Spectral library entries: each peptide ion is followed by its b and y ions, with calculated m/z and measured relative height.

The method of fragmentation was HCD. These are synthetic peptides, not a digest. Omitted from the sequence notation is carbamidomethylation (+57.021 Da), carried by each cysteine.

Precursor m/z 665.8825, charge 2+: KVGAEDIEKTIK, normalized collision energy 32
147.113 : 28 (y1)
228.171 : 15 (b2)
260.197 : 22 (y2)
285.192 : 3 (b3)
356.229 : 4 (b4)
361.245 : 16 (y3)
485.764 : 1 (b9 2+)
489.340 : 19 (y4)
536.288 : 18 (b10 2+)
552.301 : 21 (y10 2+)
592.830 : 10 (b11 2+)
601.835 : 24 (y11 2+)
618.382 : 10 (y5)
713.383 : 12 (b7)
731.466 : 19 (y6)
842.425 : 38 (b8)
846.493 : 16 (y7)
970.520 : 21 (b9)
975.536 : 21 (y8)
1046.573 : 7 (y9)
1071.568 : 9 (b10)
1103.594 : 100 (y10)
1184.652 : 13 (b11)
1202.663 : 40 (y11)

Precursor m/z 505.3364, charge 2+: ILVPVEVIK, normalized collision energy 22
227.175 : 76 (b2)
326.244 : 26 (b3)
342.718 : 7 (y6 2+)
392.252 : 19 (y7 2+)
684.429 : 100 (y6)
783.497 : 57 (y7)
896.582 : 7 (y8)

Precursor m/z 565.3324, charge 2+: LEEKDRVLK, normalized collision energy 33
147.113 : 41 (y1)
243.134 : 62 (b2)
260.197 : 15 (y2)
359.265 : 4 (y3)
372.177 : 9 (b3)
379.748 : 9 (y6 2+)
386.203 : 10 (b6 2+)
435.738 : 21 (b7 2+)
444.269 : 64 (y7 2+)
492.280 : 15 (b8 2+)
508.790 : 54 (y8 2+)
515.366 : 27 (y4)
615.298 : 10 (b5)
630.393 : 50 (y5)
758.488 : 56 (y6)
771.400 : 17 (b6)
870.468 : 34 (b7)
887.531 : 100 (y7)
983.552 : 37 (b8)
1016.573 : 32 (y8)

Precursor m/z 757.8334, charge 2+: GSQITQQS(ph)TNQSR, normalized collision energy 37
145.061 : 20 (b2)
175.119 : 46 (y1)
262.151 : 55 (y2)
273.119 : 100 (b3)
504.252 : 45 (y4)
605.300 : 68 (y5)
772.299 : 51 (y6)
1129.463 : 70 (y9)

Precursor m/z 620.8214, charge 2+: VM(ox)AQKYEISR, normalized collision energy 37
175.119 : 24 (y1)
247.111 : 37 (b2)
262.151 : 15 (y2)
318.148 : 16 (b3)
375.235 : 25 (y3)
398.222 : 8 (y6 2+)
446.207 : 3 (b4)
462.251 : 4 (y7 2+)
497.769 : 18 (y8 2+)
504.278 : 33 (y4)
571.287 : 22 (y9 2+)
574.302 : 2 (b5)
667.341 : 100 (y5)
737.365 : 1 (b6)
795.436 : 76 (y6)
866.408 : 1 (b7)
923.495 : 38 (y7)
994.532 : 97 (y8)
1141.567 : 1 (y9)

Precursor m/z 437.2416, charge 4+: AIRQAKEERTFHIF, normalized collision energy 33
166.086 : 64 (y1)
185.128 : 3 (b2)
235.148 : 2 (b4 2+)
279.170 : 16 (y2)
334.714 : 2 (b6 2+)
341.230 : 10 (b3)
361.540 : 2 (b9 3+)
395.223 : 3 (b10 3+)
399.235 : 8 (b7 2+)
416.229 : 2 (y3)
444.246 : 14 (b11 3+)
463.756 : 2 (b8 2+)
469.288 : 9 (b4)
489.932 : 100 (b12 3+)
521.279 : 8 (y12 3+)
527.627 : 2 (b13 3+)
539.769 : 6 (y8 2+)
540.325 : 12 (b5)
541.807 : 6 (b9 2+)
558.974 : 3 (y13 3+)
592.331 : 12 (b10 2+)
603.817 : 2 (y9 2+)
665.865 : 57 (b11 2+)
668.420 : 3 (b6)
734.394 : 64 (b12 2+)
797.463 : 4 (b7)

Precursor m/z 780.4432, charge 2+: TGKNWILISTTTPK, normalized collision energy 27
147.113 : 4 (y1)
244.166 : 52 (y2)
287.171 : 24 (b3)
345.213 : 9 (y3)
401.214 : 31 (b4)
446.261 : 4 (y4)
547.309 : 12 (y5)
587.294 : 30 (b5)
634.341 : 43 (y6)
700.378 : 37 (b6)
701.409 : 28 (y12 2+)
729.919 : 11 (y13 2+)
747.425 : 43 (y7)
813.462 : 21 (b7)
860.509 : 100 (y8)
926.546 : 18 (b8)
973.593 : 65 (y9)
1013.578 : 3 (b9)
1159.672 : 62 (y10)
1273.715 : 65 (y11)
1316.721 : 11 (b12)

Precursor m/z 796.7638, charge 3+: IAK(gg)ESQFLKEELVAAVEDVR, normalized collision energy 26
175.119 : 8 (y1)
185.128 : 7 (b2)
274.187 : 7 (y2)
389.214 : 10 (y3)
518.257 : 21 (y4)
556.309 : 8 (b4)
617.325 : 36 (y5)
644.848 : 9 (b10 2+)
679.370 : 12 (y12 2+)
688.362 : 56 (y6)
709.370 : 36 (b11 2+)
759.400 : 100 (y7)
765.912 : 58 (b12 2+)
815.446 : 73 (b13 2+)
850.965 : 41 (b14 2+)
858.468 : 45 (y8)
886.483 : 28 (b15 2+)
916.991 : 11 (y16 2+)
936.017 : 8 (b16 2+)
971.552 : 15 (y9)
981.513 : 27 (y17 2+)
1031.552 : 18 (b8)
1058.052 : 9 (b18 2+)
1102.582 : 15 (y18 2+)
1138.100 : 10 (y19 2+)

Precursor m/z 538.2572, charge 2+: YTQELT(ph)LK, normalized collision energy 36
147.113 : 100 (y1)
260.197 : 28 (y2)
265.118 : 25 (b2)
522.219 : 3 (b4)
554.295 : 4 (y4)
683.338 : 9 (y5)
912.444 : 11 (y7)
929.402 : 4 (b7)

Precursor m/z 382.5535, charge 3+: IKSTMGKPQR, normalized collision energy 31
175.119 : 15 (y1)
200.619 : 15 (y3 2+)
242.186 : 5 (b2)
264.666 : 2 (y4 2+)
293.177 : 4 (y5 2+)
303.178 : 6 (y2)
329.218 : 2 (b3)
358.697 : 26 (y6 2+)
400.230 : 100 (y3)
409.221 : 18 (y7 2+)
452.737 : 65 (y8 2+)
516.785 : 51 (y9 2+)
528.325 : 8 (y4)
585.347 : 53 (y5)
716.387 : 30 (y6)
817.435 : 10 (y7)
904.467 : 15 (y8)

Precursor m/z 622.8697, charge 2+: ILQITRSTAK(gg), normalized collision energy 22
227.175 : 38 (b2)
261.156 : 71 (y1)
332.193 : 33 (y2)
355.234 : 57 (b3)
433.241 : 6 (y3)
468.318 : 14 (b4)
509.786 : 100 (y8 2+)
520.273 : 12 (y4)
566.328 : 53 (y9 2+)
569.366 : 6 (b5)
676.374 : 23 (y5)
725.467 : 17 (b6)
777.421 : 63 (y6)
812.499 : 5 (b7)
890.505 : 83 (y7)
913.547 : 32 (b8)
984.584 : 70 (b9)
1018.564 : 83 (y8)
1131.648 : 5 (y9)

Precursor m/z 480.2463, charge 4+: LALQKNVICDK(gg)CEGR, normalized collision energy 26
175.119 : 2 (y1)
185.128 : 35 (b2)
232.140 : 11 (y2)
298.213 : 3 (b3)
361.183 : 12 (y3)
382.179 : 10 (y5 2+)
384.242 : 4 (b7 2+)
384.503 : 2 (y8 3+)
426.271 : 2 (b4)
439.693 : 7 (y6 2+)
466.590 : 2 (b11 3+)
519.708 : 51 (y7 2+)
521.214 : 23 (y4)
540.924 : 17 (y12 3+)
554.366 : 3 (b5)
576.250 : 33 (y8 2+)
578.619 : 100 (y13 3+)
602.298 : 81 (y14 3+)
625.784 : 4 (y9 2+)
668.409 : 8 (b6)
682.806 : 9 (y10 2+)
746.853 : 29 (y11 2+)
763.352 : 9 (y5)
767.477 : 18 (b7)
810.883 : 18 (y12 2+)
878.378 : 12 (y6)
1038.409 : 20 (y7)

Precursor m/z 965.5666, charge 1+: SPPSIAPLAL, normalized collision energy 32
185.092 : 31 (b2)
203.139 : 4 (y2)
282.145 : 22 (b3)
316.223 : 4 (y3)
369.177 : 15 (b4)
413.276 : 66 (y4)
482.261 : 23 (b5)
484.313 : 30 (y5)
553.298 : 100 (b6)
650.351 : 7 (b7)
763.435 : 11 (b8)
781.482 : 8 (y8)
834.472 : 16 (b9)
878.535 : 16 (y9)